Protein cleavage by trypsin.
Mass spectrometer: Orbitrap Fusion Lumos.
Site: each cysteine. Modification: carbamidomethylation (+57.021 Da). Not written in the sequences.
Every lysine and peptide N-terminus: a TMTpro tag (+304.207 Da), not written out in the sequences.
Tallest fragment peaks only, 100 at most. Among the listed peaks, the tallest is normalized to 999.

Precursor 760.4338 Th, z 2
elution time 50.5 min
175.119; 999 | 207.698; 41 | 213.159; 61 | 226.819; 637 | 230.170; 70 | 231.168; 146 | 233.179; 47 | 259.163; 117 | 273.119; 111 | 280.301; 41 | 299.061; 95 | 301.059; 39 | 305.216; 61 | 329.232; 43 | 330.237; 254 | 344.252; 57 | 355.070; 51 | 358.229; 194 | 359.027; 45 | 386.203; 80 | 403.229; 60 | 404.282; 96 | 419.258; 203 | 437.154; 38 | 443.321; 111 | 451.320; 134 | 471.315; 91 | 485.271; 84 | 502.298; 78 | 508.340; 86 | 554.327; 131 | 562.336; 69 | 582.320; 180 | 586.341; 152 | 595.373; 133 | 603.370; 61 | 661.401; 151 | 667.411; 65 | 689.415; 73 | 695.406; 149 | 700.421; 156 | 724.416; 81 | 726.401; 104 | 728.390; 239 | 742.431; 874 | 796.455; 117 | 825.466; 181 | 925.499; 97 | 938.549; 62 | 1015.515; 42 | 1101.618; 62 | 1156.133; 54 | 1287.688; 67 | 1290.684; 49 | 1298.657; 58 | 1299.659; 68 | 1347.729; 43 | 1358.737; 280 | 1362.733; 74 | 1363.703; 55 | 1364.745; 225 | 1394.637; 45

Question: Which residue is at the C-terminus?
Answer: Residue: lysine (K).

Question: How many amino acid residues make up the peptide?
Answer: 8 residues.

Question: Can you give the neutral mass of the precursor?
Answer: Applying (m/z − 1.00728) × 2 yields 1518.853 Da.

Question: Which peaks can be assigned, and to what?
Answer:
451.32	y1
508.34	y2
595.37	y3
724.42	y4
825.47	y5
938.55	y6
1101.62	y7
419.26	b1
582.32	b2
695.41	b3
796.46	b4
925.50	b5
554.33	a2
667.41	a3
305.22	whole tag

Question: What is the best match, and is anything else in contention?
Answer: NYITESGK
Confidence: 0.99
Alternative assignments: none

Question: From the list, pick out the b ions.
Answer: b1, b2, b3, b4 and b5.